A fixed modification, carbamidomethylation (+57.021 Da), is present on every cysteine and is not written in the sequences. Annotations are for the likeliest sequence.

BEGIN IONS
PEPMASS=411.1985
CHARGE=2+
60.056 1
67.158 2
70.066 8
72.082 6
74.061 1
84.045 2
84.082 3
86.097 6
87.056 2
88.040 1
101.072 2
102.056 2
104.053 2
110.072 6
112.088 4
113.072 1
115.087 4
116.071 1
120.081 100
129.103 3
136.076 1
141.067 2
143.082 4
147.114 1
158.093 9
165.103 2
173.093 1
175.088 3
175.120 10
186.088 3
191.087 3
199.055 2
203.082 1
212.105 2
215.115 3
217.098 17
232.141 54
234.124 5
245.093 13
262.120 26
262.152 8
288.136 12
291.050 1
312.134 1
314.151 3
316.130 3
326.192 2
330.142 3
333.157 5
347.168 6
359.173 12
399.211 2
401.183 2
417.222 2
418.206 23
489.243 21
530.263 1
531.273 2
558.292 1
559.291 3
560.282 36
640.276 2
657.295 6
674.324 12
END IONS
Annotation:
y1 +R	175.12
y2 +G	232.14
y3 +D	347.17
y4 +A	418.21
y5 +A	489.24
y6 +A	560.28
y7 +N	674.32
b2 +FN	262.12
b3 +A	333.16
y1-NH3	158.09
y2-NH3	215.12
y3-NH3	330.14
y4-NH3	401.18
y7-NH3	657.30
b2-NH3	245.09
b3-NH3	316.13
a2	234.12
int. AA-CO	115.09
int. AA	143.08
int. NA	186.09
N immonium	87.06
D immonium	88.04
R-NH3 immonium	112.09
F immonium	120.08
Possible peptides:
1. FNAAADGR, probability 0.99
Formula: C34H52N12O12
Monoisotopic mass: 820.3828 Da
Precursor error: -0.4 ppm
Intensity explained: 72%
Protein match: DUF5129 domain-containing protein (SRIMR7_04930, A0ABY3YVE8)
Taxon: Streptomyces rimosus
Neutral mass: 820.382 Da
Order taken from the database: none

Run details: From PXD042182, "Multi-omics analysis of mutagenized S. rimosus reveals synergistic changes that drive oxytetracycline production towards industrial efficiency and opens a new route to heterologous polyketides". The sample is from Streptomyces rimosus subsp. rimosus. The protein sample was treated with trypsin for digestion. The mass spectrometer was Q Exactive HF. Where isotope peaks gave a fragment's charge, it was converted to its singly charged m/z.